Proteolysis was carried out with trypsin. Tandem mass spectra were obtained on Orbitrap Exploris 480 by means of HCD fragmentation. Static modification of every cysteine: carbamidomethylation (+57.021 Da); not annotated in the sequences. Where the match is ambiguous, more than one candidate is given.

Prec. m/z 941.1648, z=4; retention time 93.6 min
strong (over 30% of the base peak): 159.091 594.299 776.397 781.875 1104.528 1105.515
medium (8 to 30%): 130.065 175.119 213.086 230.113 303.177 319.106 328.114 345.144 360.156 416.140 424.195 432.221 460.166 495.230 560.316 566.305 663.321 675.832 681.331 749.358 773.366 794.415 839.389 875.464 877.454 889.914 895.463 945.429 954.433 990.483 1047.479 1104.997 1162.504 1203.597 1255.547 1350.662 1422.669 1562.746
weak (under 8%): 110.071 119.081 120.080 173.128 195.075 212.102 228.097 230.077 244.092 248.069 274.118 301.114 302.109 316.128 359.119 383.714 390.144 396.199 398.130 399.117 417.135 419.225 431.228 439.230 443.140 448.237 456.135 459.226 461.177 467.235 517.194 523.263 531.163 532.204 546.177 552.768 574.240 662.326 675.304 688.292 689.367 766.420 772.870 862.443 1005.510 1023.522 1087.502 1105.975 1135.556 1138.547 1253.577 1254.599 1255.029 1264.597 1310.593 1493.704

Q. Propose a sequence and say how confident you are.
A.
#1 ASAGHAVSITQDDGGADDWETDPDFVNDVSEKEQR: secure

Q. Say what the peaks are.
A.
* 110.071 = immonium H
* 120.080 = immonium F
* 159.091 = immonium W
* 175.119 = y(1)
* 212.102 = b(3)-H2O
* 213.086 = internal-DP
* 230.077 = internal-ND
* 230.113 = b(3)
* 244.092 = internal-QD
* 301.114 = internal-DGGA
* 303.177 = y(2)
* 316.128 = internal-WE
* 328.114 = internal-DPD
* 359.119 = internal-QDD
* 360.156 = internal-PDF
* 396.199 = a(5)
* 416.140 = internal-QDDG
* 424.195 = b(5)
* 432.221 = y(3)
* 439.230 = b(10)-H2O 2+
* 448.237 = b(10) 2+
* 459.226 = internal-PDFV
* 460.166 = internal-TQDD
* 467.235 = a(6)
* 495.230 = b(6)
* 532.204 = internal-DWET
* 552.768 = y(9) 2+
* 560.316 = y(4)
* 566.305 = a(7)
* 594.299 = b(7)
* 663.321 = b(8)-H2O
* 675.304 = b(15)-H2O 2+
* 675.832 = y(11) 2+
* 681.331 = b(8)
* 688.292 = internal-PDFVND
* 766.420 = a(9)
* 772.870 = y(13)-H2O 2+
* 773.366 = y(13)-NH3 2+
* 776.397 = y(6)
* 781.875 = y(13) 2+
* 794.415 = b(9)
* 839.389 = y(14) 2+
* 875.464 = y(7)
* 877.454 = b(10)-H2O
* 889.914 = y(15) 2+
* 895.463 = b(10)
* 945.429 = y(16)-H2O 2+
* 954.433 = y(16) 2+
* 990.483 = y(8)
* 1005.510 = b(11)-H2O
* 1023.522 = b(11)
* 1047.479 = y(17) 2+
* 1087.502 = y(9)-NH3
* 1104.528 = y(9)
* 1104.997 = y(18) 2+
* 1138.547 = b(12)
* 1162.504 = y(19) 2+
* 1203.597 = y(10)
* 1253.577 = b(13)
* 1255.029 = y(22) 2+
* 1310.593 = b(14)
* 1350.662 = y(11)
* 1562.746 = y(13)

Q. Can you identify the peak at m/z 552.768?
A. For m/z 552.768, the assignment is y(9) 2+: the last 9 residues (NDVSEKEQR), charge 2+.

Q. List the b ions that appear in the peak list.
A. b3, b5, b6, b7, b8, b9, b10, b11, b12, b13 and b14.

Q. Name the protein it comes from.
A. Src substrate cortactin (Cttn, Q60598), residues 4 to 38.

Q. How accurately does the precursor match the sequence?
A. Against the calculated m/z of 941.1663, the error is -1.6 ppm.